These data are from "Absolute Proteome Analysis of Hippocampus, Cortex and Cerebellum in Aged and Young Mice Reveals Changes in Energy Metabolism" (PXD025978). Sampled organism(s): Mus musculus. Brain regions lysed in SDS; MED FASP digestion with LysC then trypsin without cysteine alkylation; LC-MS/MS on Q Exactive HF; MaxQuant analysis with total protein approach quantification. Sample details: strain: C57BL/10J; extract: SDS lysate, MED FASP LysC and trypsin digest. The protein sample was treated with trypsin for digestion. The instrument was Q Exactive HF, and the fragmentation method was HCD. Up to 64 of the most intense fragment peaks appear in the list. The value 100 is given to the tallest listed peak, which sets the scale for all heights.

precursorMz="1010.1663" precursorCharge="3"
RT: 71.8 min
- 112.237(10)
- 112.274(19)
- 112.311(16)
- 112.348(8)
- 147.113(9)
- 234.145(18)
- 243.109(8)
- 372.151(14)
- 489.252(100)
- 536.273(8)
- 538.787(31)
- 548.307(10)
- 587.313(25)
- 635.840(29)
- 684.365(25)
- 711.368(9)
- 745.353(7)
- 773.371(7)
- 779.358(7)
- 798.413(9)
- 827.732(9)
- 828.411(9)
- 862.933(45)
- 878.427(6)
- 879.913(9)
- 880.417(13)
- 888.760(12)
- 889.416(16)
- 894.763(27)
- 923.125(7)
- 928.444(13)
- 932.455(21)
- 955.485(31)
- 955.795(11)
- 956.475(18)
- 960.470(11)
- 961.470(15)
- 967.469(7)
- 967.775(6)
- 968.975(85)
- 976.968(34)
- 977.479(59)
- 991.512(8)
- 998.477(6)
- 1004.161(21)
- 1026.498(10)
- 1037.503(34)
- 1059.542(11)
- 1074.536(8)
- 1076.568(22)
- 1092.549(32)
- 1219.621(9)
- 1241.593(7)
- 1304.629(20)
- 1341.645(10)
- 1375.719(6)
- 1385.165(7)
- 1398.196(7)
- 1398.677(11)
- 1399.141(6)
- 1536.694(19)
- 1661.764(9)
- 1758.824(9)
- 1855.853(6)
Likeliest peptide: IWRRSYDVPPPPMEPDHPFYSNISK, very strong
Molecular formula: C140H202N36O38S | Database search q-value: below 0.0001 | Protein's organism: Mus musculus | Neutral mass: 3027.477 Da | Residues whose order the peaks leave open: I1-D7, P12-M13, P15-D16, P18-F19, S21-N22
Fragment ions: 147.113: y1 | 234.145: y2 | 489.252: b7^2+ | 538.787: b8^2+ | 548.307: y5 | 587.313: b9^2+ | 635.840: b10^2+ | 684.365: b11^2+ | 711.368: y6 | 798.413: b13^2+ | 862.933: b14^2+ | 879.913: y15^2+ | 880.417: y15^2+ 13C | 928.444: y16^2+ | 955.485: y8 | 960.470: b7-NH3 | 968.975: b16^2+ | 976.968: y17^2+ | 1004.161: precursor-H2O^3+ | 1026.498: y18^2+ | 1037.503: b17^2+ | 1059.542: b8-NH3 | 1074.536: y9-H2O | 1076.568: b8 | 1092.549: y9 | 1304.629: y11 | 1341.645: b22^2+ | 1661.764: y14 | 1758.824: y15 | 1855.853: y16
Looks chimeric with: NETGGGEGVEVLVNEPYEK/2 at m/z 1010.48, with 536.273: y4 | 779.358: y6 | 878.427: y7 | 991.512: y8 | 1219.621: y10 | 1375.719: y12